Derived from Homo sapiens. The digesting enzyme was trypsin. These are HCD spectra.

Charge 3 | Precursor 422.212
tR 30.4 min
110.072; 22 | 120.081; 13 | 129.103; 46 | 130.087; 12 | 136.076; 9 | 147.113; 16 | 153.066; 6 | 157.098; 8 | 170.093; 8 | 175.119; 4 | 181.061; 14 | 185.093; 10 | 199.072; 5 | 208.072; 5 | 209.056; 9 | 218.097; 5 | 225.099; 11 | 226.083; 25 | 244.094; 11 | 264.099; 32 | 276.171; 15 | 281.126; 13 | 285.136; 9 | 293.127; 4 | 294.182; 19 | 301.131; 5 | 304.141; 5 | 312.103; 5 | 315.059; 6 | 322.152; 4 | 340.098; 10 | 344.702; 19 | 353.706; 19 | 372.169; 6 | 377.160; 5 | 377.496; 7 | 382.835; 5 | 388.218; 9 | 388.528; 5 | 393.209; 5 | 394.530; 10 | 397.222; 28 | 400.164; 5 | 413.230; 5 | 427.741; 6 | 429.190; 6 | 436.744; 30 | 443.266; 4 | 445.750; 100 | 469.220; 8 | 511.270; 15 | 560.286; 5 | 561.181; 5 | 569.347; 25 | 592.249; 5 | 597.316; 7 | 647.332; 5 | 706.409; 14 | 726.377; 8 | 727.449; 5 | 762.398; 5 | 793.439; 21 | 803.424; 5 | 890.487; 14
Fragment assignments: 147.113 y(1)+ +K, 294.182 y(2)+ +F, 569.347 y(4)+ +FK, 706.409 y(5)+ +H, 353.706 y(5)++, 793.439 y(6)+ +S, 397.222 y(6)++, 890.487 y(7)+ +P, 445.750 y(7)++, 511.270 y(8)++ +M, 244.094 b(2)+ +EN, 129.103 y(1)-H2O+, 130.087 y(1)-NH3+, 276.171 y(2)-H2O+, 388.218 y(6)-H2O++, 436.744 y(7)-H2O++, 226.083 b(2)-H2O+, 157.098 int(PS-CO), 185.093 int(PS), 225.099 int(SH), 285.136 int(HF), 304.141 int(PSH-H2O), 322.152 int(PSH), 372.169 int(SHF), 413.230 int(HFK), 469.220 int(PSHF), 597.316 int(PSHFK), 110.072 Imm-H, 120.081 Imm-F
What it could be:
1) ENMPSHFKFK (0.99)
PTMs: none; Calculated monoisotopic mass: 1263.6070 Da; Share of listed intensity explained: 67%; Cleavages seen: 7 of 9; Protein: Phosphatidylinositol 5-phosphate 4-kinase type-2 alpha (PIP4K2A, P48426); Protein's organism: Homo sapiens; Measured neutral mass: 1263.614 Da; Order taken from the database: E1-N2, F7-K8